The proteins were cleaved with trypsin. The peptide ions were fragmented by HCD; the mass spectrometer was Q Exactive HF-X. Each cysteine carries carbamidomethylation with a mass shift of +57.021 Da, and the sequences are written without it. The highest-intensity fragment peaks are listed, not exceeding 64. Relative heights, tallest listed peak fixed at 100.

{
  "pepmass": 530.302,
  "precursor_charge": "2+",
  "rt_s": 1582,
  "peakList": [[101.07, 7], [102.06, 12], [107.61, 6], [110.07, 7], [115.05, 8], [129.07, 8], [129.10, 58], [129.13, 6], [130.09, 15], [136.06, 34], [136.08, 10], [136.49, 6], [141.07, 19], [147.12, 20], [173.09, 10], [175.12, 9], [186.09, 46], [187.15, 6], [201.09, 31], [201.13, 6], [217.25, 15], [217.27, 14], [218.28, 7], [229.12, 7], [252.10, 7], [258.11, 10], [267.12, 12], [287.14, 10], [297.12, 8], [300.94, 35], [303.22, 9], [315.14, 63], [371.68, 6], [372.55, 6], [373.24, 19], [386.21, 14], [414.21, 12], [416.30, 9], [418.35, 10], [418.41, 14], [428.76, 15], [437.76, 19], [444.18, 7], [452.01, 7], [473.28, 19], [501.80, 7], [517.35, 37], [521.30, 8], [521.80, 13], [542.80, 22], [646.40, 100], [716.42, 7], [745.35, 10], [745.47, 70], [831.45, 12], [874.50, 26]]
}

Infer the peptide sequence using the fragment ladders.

The precursor ion at m/z 530.302 carries charge 2+, so its neutral mass is 1058.589 Da.

Take water plus a proton (19.018) as the start and read the y series from the C-terminus:
y1 147.12: +128.10 = K
y2 303.22: +156.10 = R
y3 416.30: +113.08 = L/I
y4 517.35: +101.05 = T
y5 646.40: +129.05 = E
y6 745.47: +99.07 = V
Mass difference, last y ion to MH+: 314.13 = a mass that would fit Q + W

From a start of one proton (1.007), the b ions read from the N-terminal end:
b 115.05: +114.04 = possibly N, or G + G
b 186.09: +71.04 = A
b 315.14: +129.05 = E
b 414.21: +99.07 = V

That gives (114.04 Da)AEVETLRK; these steps do not settle the rest. Read L as L or I.

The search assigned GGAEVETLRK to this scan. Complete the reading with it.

Gap 114.04 -> GG (114.043)
The whole peptide comes to 1058.572 Da, against 1058.589 measured.

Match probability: 0.99
Peak assignments: int(GA-CO) (101.07) | imm. E (102.06) | b2 (115.05) | int(GA) (129.07) | y1-H2O (129.10) | y1-NH3 (130.09) | y1 (147.12) | int(AE-CO) (173.09) | b3 (186.09) | int(AE) (201.09) | int(EV-CO) (201.13) | int(EV) (229.12) | int(GAE) (258.11) | a4 (287.14) | b4-H2O (297.12) | y2 (303.22) | b4 (315.14) | y6^2+ (373.24) | a5 (386.21) | b5 (414.21) | y3 (416.30) | y7-H2O^2+ (428.76) | y7^2+ (437.76) | y8^2+ (473.28) | y9^2+ (501.80) | y4 (517.35) | precursor-H2O^2+ (521.30) | y5 (646.40) | y6 (745.47)